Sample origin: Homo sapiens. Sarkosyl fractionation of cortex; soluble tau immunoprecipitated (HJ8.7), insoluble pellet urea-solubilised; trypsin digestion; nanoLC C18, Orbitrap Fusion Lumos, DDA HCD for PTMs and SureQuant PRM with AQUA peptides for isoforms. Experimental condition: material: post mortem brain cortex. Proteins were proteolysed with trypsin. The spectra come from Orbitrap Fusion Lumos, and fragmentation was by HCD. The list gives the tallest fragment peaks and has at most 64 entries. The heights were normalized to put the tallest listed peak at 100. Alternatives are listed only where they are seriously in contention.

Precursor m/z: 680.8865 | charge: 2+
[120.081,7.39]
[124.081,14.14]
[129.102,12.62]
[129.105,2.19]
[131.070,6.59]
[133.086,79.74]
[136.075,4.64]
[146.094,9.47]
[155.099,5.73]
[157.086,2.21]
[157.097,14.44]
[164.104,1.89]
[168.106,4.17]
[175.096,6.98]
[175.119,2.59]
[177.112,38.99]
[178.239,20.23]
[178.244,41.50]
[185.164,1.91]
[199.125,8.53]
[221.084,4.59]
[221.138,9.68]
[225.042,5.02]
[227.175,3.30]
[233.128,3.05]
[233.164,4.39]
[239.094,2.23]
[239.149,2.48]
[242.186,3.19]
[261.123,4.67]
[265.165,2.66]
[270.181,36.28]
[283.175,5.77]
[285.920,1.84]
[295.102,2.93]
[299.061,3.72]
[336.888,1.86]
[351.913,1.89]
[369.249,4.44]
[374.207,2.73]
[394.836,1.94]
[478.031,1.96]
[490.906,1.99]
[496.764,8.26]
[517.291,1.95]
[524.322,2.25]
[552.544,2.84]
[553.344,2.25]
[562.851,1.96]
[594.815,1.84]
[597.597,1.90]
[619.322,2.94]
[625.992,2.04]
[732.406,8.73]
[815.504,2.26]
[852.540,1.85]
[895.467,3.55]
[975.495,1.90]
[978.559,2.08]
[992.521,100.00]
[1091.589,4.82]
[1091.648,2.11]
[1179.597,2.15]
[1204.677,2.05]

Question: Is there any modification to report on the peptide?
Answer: Yes, it is modified: carbamylation on the N-terminus.

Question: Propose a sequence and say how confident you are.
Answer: (+43.01)-LLVPYLMEAIR 0.85

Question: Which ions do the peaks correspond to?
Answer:
992.52	y8
270.18	b2
157.10	b1
129.10	a1
732.41	y6
496.76	y8(2+)
1091.59	y9
136.08	Y immonium
369.25	b3
895.47	y7
242.19	a2
619.32	y5
374.21	internal PYL
175.12	y1
1204.68	y10
975.50	y8-17

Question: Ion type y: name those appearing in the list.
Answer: y1, y5, y6, y7, y8, y9 and y10.

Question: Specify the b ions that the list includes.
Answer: b1, b2 and b3.